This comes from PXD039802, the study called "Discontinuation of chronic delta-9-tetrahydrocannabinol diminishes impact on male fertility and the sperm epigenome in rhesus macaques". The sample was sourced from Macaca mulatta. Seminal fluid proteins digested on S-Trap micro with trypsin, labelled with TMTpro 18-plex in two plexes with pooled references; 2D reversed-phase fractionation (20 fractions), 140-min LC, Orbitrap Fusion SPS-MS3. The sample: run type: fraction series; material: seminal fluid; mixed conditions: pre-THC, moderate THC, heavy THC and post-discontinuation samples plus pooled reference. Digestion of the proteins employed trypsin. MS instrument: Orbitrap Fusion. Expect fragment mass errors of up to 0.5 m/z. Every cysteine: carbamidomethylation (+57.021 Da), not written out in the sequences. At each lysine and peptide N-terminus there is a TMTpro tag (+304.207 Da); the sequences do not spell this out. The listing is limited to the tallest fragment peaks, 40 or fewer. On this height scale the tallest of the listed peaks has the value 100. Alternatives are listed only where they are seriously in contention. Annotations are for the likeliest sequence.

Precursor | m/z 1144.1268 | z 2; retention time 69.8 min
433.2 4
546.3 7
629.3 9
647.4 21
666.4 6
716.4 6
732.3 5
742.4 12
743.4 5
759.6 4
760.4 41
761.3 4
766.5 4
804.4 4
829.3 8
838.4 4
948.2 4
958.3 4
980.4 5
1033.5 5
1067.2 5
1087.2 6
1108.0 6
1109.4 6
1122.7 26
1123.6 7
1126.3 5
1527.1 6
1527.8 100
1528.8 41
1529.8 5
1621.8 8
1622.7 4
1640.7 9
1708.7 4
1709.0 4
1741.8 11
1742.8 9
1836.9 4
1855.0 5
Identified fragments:
666.4  y3 +SQK
829.3  y4 +Y
958.3  y5 +E
1527.8  y10
1640.7  y11 +I
1741.8  y12 +T
1855.0  y13 +I
546.3  b2 +QI
647.4  b3 +T
760.4  b4 +I
1621.8  b11
1709.0  b12 +S
629.3  b3-H2O
742.4  b4-H2O
732.3  a4
761.3  b4 M+1
1528.8  y10 M+1
1622.7  b11 M+1
1742.8  y12 M+1
Proposed sequence: QITIPSQEQEYSQK, firm, 99%
Theoretical neutral mass: 2286.2353 Da
Observed mass: 2286.239 Da